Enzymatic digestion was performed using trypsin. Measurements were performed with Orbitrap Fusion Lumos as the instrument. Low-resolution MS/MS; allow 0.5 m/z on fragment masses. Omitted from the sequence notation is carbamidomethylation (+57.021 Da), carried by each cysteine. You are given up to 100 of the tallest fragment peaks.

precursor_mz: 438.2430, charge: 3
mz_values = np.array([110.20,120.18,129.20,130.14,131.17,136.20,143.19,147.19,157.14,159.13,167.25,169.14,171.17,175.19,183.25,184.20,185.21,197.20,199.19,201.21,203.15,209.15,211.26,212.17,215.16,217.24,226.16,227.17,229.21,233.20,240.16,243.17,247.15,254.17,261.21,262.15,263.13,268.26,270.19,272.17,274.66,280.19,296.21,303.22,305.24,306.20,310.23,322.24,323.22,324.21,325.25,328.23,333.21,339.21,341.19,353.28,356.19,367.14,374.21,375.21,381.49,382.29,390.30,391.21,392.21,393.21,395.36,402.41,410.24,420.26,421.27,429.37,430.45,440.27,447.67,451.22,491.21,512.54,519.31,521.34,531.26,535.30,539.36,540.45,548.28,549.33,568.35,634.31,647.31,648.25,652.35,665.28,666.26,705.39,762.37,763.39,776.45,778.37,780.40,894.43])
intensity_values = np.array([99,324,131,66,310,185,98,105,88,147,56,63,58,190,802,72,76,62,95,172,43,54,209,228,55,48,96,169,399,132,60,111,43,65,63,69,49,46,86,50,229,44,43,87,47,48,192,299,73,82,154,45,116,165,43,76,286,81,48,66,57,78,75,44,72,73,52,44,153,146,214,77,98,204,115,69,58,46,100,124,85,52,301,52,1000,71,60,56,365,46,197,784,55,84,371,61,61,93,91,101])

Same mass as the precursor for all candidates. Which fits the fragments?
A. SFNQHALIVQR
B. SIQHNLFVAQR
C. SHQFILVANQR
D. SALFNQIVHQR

SALFNQIVHQR, option D.

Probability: 99%
Matched peaks: 110.20 = imm H, 120.18 = imm F, 131.17 = a2, 157.14 = y1-H2O, 159.13 = b2, 175.19 = y1, 254.17 = b3-H2O, 270.19 = y4++, 272.17 = b3, 303.22 = y2, 322.24 = b6-H2O++, 440.27 = y3, 447.67 = y7++, 521.34 = y8++ or y4-H2O, 539.36 = y4, 540.45 = y4 13C, 652.35 = y5, 780.40 = y6, 894.43 = y7